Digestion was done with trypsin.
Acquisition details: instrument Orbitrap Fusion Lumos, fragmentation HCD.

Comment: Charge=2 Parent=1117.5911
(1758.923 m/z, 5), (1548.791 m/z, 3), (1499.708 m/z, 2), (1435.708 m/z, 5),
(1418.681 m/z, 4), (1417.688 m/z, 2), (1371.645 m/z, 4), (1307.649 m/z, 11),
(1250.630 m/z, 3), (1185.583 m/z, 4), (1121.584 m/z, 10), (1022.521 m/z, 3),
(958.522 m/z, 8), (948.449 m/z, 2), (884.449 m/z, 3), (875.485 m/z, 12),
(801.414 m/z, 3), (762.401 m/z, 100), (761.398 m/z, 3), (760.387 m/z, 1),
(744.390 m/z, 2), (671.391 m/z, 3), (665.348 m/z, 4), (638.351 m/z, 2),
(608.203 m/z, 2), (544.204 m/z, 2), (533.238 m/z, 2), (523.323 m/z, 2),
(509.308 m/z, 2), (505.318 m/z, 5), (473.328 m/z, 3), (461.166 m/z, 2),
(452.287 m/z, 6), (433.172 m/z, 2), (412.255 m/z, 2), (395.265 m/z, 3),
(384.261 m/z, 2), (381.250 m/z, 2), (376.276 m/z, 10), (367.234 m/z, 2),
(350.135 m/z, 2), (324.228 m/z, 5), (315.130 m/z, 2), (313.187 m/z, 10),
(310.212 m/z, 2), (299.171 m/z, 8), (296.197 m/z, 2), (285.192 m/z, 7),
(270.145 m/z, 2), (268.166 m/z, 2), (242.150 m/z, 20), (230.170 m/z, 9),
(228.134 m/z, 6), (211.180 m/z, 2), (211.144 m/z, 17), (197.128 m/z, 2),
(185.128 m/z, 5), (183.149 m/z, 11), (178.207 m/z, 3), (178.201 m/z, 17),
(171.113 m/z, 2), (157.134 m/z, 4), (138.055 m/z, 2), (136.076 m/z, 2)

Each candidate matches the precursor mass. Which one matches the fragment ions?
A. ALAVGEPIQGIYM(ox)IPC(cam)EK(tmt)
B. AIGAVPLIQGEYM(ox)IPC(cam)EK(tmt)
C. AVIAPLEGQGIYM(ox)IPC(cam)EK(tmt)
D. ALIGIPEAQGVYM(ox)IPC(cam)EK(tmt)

AIGAVPLIQGEYM(ox)IPC(cam)EK(tmt), choice B. b and y ions matched in the spectrum: 10 for A, 14 for B, 9 for C and 8 for D.

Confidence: confident
Peak annotations: 376.276 y1, 505.318 y2, 665.348 y3, 762.401 y4, 875.485 y5, 1022.521 y6, 1185.583 y7, 1371.645 y9, 1499.708 y10, 185.128 b2, 242.150 b3, 313.187 b4, 412.255 b5, 509.308 b6, 744.390 y4-H2O, 958.522 y6-CH4SO, 1121.584 y7-CH4SO, 1250.630 y8-CH4SO, 1307.649 y9-CH4SO, 1435.708 y10-CH4SO, 1548.791 y11-CH4SO, 1758.923 y13-CH4SO, 157.134 a2, 285.192 a4, 384.261 a5, 171.113 internal-IG, 183.149 internal-PL-CO, 197.128 internal-VP, 211.144 internal-PL, 228.134 internal-GAV, 268.166 internal-AVP, 299.171 internal-IQG, 310.212 internal-VPL, 315.130 internal-QGE, 324.228 internal-PLI, 350.135 internal-GEY, 381.250 internal-AVPL, 452.287 internal-PLIQ, 638.351 internal-PLIQGE, 136.076 Y immonium, 230.170 whole tag